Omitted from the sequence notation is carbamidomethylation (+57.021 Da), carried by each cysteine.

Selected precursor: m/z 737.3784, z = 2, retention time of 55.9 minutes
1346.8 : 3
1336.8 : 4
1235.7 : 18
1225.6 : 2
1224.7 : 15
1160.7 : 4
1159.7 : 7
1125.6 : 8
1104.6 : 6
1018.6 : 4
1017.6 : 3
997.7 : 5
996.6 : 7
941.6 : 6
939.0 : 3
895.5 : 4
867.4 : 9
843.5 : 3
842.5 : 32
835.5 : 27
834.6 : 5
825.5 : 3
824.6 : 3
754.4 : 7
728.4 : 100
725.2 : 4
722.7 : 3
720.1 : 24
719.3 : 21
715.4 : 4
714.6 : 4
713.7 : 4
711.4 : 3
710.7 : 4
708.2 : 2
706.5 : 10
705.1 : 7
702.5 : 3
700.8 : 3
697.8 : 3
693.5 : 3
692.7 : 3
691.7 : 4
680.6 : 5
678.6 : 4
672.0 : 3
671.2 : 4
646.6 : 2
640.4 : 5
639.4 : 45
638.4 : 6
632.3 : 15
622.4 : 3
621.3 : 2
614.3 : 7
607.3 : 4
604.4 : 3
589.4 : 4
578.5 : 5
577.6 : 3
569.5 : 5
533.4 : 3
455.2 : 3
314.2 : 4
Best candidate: HTMYVPLSVNANK - almost certain, 99%
Mods: none
Bonds covered: 5 of 12
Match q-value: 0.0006
From protein: Poly(ribitol-phosphate) beta-N-acetylglucosaminyltransferase TarS (tarS, A0A0H3JPC6)
Residues: 397-409
Measured neutral mass: 1472.742 Da
Stretches of unproven order: P6-K13
Annotation:
mz,ion
842.5,y8
941.6,y9
1104.6,y10
1235.7,y11
1336.8,y12
314.2,y3-H2O
711.4,b6-H2O
1125.6,b10-NH3
604.4,a5
632.3,b5 or y6
728.4,prec-H2O^2
843.5,y8 M+1

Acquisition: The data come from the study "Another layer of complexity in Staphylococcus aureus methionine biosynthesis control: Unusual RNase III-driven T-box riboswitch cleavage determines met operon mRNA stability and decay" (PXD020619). Sample from Staphylococcus aureus subsp. aureus str. Newman. The protein sample was treated with trypsin for digestion. Precursor fragmentation: CID. Fragment masses are of low resolution, good to about 0.5 m/z.